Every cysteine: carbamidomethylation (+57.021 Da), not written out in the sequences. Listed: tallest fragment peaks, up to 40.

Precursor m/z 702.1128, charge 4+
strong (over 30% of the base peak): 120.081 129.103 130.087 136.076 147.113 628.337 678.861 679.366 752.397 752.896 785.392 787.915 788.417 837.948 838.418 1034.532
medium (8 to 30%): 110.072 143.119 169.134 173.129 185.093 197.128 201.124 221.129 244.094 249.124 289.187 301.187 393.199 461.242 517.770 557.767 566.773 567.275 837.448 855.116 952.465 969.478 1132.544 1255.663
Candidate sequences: {"DQGNRITPSYVAFTPEGERLIGDAAK": 0.90}
Explained intensity: 82%
Bonds covered: 10 of 25
From protein: Endoplasmic reticulum chaperone BiP (HSPA5, P11021)
Location: 56-81
Species: Homo sapiens
Observed mass: 2804.422 Da
Order not fixed by the main ion series: D1-Q2, G3-T7, P8-S9, P15-D23
Marked peaks:
| m/z | ion |
|---|---|
| 120.081 | imm. F |
| 129.103 | y1-H2O |
| 130.087 | y1-NH3 |
| 136.076 | imm. Y |
| 147.113 | y1 |
| 185.093 | int. PS |
| 201.124 | y2-NH3 |
| 221.129 | int. FT-CO |
| 244.094 | b2 |
| 249.124 | int. FT |
| 289.187 | y3 |
| 393.199 | b7++ |
| 557.767 | b10-H2O++ |
| 566.773 | b10++ |
| 567.275 | b10++ 13C |
| 628.337 | y12++ |
| 678.861 | y13++ |
| 679.366 | y13++ 13C |
| 752.397 | y14++ |
| 752.896 | y14++ 13C |
| 785.392 | b7 |
| 787.915 | y15++ |
| 788.417 | y15++ 13C |
| 837.448 | y16++ |
| 837.948 | y16++ 13C |
| 969.478 | b9 |
| 1132.544 | b10 |
| 1255.663 | y12 |

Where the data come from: The specimen is from Homo sapiens. Experimental condition: method: Q Exactive, LC-MS/MS. Ions fragmented via HCD.